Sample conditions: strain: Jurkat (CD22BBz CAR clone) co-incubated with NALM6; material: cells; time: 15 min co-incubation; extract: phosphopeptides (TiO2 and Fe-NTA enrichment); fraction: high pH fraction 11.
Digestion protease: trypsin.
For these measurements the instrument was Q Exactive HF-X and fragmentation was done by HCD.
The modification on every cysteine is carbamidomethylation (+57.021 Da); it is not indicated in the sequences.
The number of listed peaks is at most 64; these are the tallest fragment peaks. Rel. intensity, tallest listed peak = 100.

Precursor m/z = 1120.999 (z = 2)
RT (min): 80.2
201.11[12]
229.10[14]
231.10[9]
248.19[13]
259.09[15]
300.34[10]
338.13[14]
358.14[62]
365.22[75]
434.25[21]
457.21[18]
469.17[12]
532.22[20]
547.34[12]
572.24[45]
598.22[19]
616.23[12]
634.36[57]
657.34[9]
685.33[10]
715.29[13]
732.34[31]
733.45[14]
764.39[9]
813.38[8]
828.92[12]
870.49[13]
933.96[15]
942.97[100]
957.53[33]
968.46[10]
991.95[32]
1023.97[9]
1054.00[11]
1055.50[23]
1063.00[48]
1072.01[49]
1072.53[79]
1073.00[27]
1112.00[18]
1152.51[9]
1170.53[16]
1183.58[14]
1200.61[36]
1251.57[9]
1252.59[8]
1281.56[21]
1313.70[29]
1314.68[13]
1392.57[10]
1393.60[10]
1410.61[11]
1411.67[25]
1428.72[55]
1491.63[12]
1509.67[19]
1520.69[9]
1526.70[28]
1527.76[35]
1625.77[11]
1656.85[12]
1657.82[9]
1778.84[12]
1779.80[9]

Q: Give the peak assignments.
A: [(365.22, "y3 +PSR[+6.0201]"), (532.22, "y4 +S[+79.9663]"), (732.34, "y6 +SI"), (968.46, "y8 +HV"), (1055.50, "y9 +S"), (1170.53, "y10 +D"), (1411.67, "y12 +IQ"), (1526.70, "y13 +D"), (1625.77, "y14 +V"), (813.38, "y14 2+"), (991.95, "y17 2+ +PME"), (259.09, "b2 +EE"), (616.23, "b5 +PME"), (715.29, "b6 +V"), (1410.61, "b12"), (1509.67, "b13 +V"), (434.25, "y4-H3PO4"), (547.34, "y5-H3PO4"), (634.36, "y6-H3PO4"), (870.49, "y8-H3PO4"), (957.53, "y9-H3PO4"), (1152.51, "y10-H2O"), (1200.61, "y11-H3PO4"), (1281.56, "y11-NH3"), (1313.70, "y12-H3PO4"), (657.34, "y12-H3PO4 2+"), (1428.72, "y13-H3PO4"), (764.39, "y14-H3PO4 2+"), (1656.85, "y15-H3PO4"), (828.92, "y15-H3PO4 2+"), (942.97, "y17-H3PO4 2+"), (338.13, "b3-H2O"), (469.17, "b4-H2O"), (598.22, "b5-H2O"), (1392.57, "b12-H2O"), (1491.63, "b13-H2O"), (231.10, "a2"), (1072.01, "prec-H3PO4 2+"), (1112.00, "prec-H2O 2+"), (358.14, "internal EPM"), (457.21, "internal PMEV"), (572.24, "internal PMEVD"), (685.33, "internal PMEVDI")]

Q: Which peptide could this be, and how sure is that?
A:
- EEPMEVDIQDSHVSIS[+79.9663]PSR[+6.0201] 98%

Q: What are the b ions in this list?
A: b2, b5, b6, b12 and b13.

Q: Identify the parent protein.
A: Zinc finger protein 827 (ZNF827, Q17R98), residues 674 to 692.

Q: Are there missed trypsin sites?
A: Count: 0.